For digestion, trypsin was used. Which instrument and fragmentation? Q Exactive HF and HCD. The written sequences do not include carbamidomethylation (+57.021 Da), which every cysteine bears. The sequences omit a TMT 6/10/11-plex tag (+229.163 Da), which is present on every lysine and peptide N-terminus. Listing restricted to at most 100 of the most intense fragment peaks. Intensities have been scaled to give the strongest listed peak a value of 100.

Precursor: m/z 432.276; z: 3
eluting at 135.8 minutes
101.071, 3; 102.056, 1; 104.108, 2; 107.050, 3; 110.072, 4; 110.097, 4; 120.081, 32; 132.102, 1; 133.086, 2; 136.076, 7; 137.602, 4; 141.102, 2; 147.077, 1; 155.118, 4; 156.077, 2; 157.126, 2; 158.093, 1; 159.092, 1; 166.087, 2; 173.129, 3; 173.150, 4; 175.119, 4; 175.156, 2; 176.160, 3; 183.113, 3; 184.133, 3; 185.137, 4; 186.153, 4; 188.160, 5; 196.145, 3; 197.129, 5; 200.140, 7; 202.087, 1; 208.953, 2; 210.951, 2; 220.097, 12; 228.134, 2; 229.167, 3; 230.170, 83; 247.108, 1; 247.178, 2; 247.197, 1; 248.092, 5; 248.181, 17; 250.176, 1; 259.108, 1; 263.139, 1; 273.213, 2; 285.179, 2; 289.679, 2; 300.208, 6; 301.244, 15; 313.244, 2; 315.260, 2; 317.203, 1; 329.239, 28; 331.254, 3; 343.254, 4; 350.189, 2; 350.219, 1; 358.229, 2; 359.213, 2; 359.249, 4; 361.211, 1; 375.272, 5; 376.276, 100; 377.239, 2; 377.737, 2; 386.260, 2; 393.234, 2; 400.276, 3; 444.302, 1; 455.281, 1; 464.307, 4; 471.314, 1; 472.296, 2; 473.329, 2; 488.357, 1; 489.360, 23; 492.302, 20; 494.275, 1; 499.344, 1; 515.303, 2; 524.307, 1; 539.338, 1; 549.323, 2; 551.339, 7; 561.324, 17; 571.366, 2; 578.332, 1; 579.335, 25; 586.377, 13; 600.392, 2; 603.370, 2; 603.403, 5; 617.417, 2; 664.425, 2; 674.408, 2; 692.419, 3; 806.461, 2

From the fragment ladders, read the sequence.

Precursor m/z 432.276 at 3+ works out to 1293.806 Da neutral mass.

y series from the C-terminal end, starting value H2O + H+ (19.018):
y1 376.276: +357.258 = K(+229.16)
y2 489.360: +113.084 = L/I
y3 603.403: +114.043 = N
From the last y ion up to MH+: 691.41 = a gap of unknown composition

b ladder from the N-terminus, baseline proton = 1.007:
b1 329.239: +328.232 = V with the terminal +229.16
b2 492.302: +163.063 = Y
b3 579.335: +87.033 = S
b4 692.419: +113.084 = L/I
b5 806.461: +114.042 = N
Mass difference, last b ion to MH+ minus H2O: 470.34 = a mass that would fit K(+229.16) + L/I

Match: VYSLNIK, calculated mass 1293.806 Da. The steps do not tell L from I, so the letters chosen there are not shown by the ladders.

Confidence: 0.99
Identified fragments:
- 376.28: y1
- 230.17: tag ion
- 329.24: b1
- 579.34: b3
- 489.36: y2
- 492.30: b2
- 561.32: b3-H2O
- 301.24: a1
- 586.38: y3-NH3
- 551.34: a3
- 200.14: internal LN-CO
- 136.08: Y immonium
- 603.40: y3
- 359.25: y1-NH3
- 464.31: a2
- 692.42: b4
- 674.41: b4-H2O
- 664.43: a4
- 806.46: b5
- 228.13: internal LN